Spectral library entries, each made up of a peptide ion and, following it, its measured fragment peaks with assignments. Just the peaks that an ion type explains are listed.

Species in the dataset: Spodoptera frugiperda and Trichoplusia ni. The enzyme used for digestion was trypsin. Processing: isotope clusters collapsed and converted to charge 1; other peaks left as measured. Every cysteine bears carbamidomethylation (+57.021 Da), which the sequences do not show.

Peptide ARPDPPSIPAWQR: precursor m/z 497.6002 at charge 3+
141.1028 : 36 (internal-PA-CO)
159.0916 : 14 (W immonium)
169.0974 : 29 (internal-PA)
175.1190 : 94 (y1)
183.1496 : 30 (internal-IP-CO)
211.1451 : 14 (internal-IP)
228.1465 : 11 (b2)
269.1436 : 14 (b5²⁺)
286.1474 : 11 (y2-NH3)
303.1792 : 28 (y2)
352.1793 : 16 (b7-H2O²⁺)
361.1906 : 11 (b7²⁺)
440.2264 : 444 (b4)
489.2591 : 143 (y3)
537.2801 : 99 (b5)
560.2938 : 196 (y4)
640.3195 : 10 (y5-NH3)
657.3478 : 999 (y5)
703.3546 : 234 (b7-H2O)
721.3644 : 220 (b7)
806.4501 : 138 (a8)
834.4583 : 64 (b8)
857.4641 : 14 (y7)
Confidence in the match: 0.99

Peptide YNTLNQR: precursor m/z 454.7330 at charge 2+
136.0759 : 999 (Y immonium)
175.1196 : 121 (y1)
261.0866 : 70 (b2-NH3)
278.1139 : 151 (b2)
286.1520 : 50 (y2-NH3)
303.1763 : 38 (y2)
361.1483 : 34 (b3-H2O)
364.1978 : 37 (y6-H2O²⁺)
400.1986 : 62 (y3-NH3)
417.2239 : 257 (y3)
530.3028 : 250 (y4)
631.3524 : 684 (y5)
727.3787 : 65 (y6-H2O)
728.3735 : 201 (y6-NH3)
745.3943 : 422 (y6)
Confidence in the match: 0.99

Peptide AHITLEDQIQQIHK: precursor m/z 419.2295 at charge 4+
129.1019 : 191 (y1-H2O)
130.0862 : 103 (y1-NH3)
147.1127 : 372 (y1)
181.1090 : 80 (a2)
209.1036 : 999 (b2)
266.1611 : 225 (y2-H2O)
284.1711 : 500 (y2)
318.6772 : 110 (y5-NH3²⁺)
322.1874 : 566 (b3)
352.1969 : 76 (internal-HIT)
380.1934 : 78 (y9³⁺)
397.2589 : 77 (y3)
405.2250 : 614 (b4-H2O)
423.2365 : 931 (b4)
508.2902 : 74 (y4-NH3)
518.3060 : 321 (b5-H2O)
525.3130 : 254 (y4)
536.3196 : 80 (b5)
636.3494 : 341 (y5-NH3)
653.3763 : 499 (y5)
766.4544 : 326 (y6)
877.4872 : 174 (y7-NH3)
Confidence in the match: 0.99

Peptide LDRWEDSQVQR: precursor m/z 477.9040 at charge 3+
175.1186 : 398 (y1)
201.1220 : 94 (a2)
286.1526 : 133 (b4²⁺)
303.1772 : 507 (y2)
385.2234 : 128 (b3)
402.2455 : 999 (y3)
513.2817 : 164 (y4-NH3)
530.3044 : 343 (y4)
571.2955 : 128 (b4)
617.3329 : 182 (y5)
651.2968 : 119 (y10-NH3²⁺)
672.3464 : 99 (a5)
700.3388 : 125 (b5)
732.3612 : 110 (y6)
815.3719 : 462 (b6)
1030.4553 : 121 (b8)
1318.6124 : 521 (y10)
Confidence in the match: 0.99